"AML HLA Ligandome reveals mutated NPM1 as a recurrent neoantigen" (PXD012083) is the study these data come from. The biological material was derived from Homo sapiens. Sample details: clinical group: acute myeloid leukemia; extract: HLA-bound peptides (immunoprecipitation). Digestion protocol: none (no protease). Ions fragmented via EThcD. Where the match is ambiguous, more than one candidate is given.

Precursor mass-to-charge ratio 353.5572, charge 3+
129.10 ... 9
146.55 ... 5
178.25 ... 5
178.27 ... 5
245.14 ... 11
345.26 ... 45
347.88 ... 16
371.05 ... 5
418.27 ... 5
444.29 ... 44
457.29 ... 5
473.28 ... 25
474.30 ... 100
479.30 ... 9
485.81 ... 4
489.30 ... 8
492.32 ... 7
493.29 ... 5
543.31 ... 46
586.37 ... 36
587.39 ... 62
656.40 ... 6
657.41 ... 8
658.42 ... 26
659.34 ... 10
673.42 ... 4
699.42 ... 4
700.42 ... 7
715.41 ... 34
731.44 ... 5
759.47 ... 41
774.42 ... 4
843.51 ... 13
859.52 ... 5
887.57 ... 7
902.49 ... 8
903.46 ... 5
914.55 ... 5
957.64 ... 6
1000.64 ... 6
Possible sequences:
1. KAKELATKLG (prob. 0.99)
Modifications: none
Elemental formula: C47H87N13O14
Precursor mass error: +0.2 ppm
Explained intensity: 74%
Backbone bonds with an ion: 9 of 9
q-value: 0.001
Protein: Large ribosomal subunit protein eL8 (RPL7A, P62424)
Position in protein: 257-266
Species: Homo sapiens
Neutral mass: 1057.650 Da
Order taken from the database: none
Ion assignments: c4 = 474.30, c5 = 587.39, c3 = 345.26, c8²⁺ = 444.29, c7 = 759.47, z6 = 586.37, z7 = 715.41, c6 = 658.42, z5 = 473.28, prec-NH3³⁺ = 347.88, z8 = 843.51, y5 = 489.30, c8 = 887.57, b9²⁺ = 492.32, c9 = 1000.64, z9 = 914.55, y8 = 859.52, y7 = 731.44, y4 = 418.27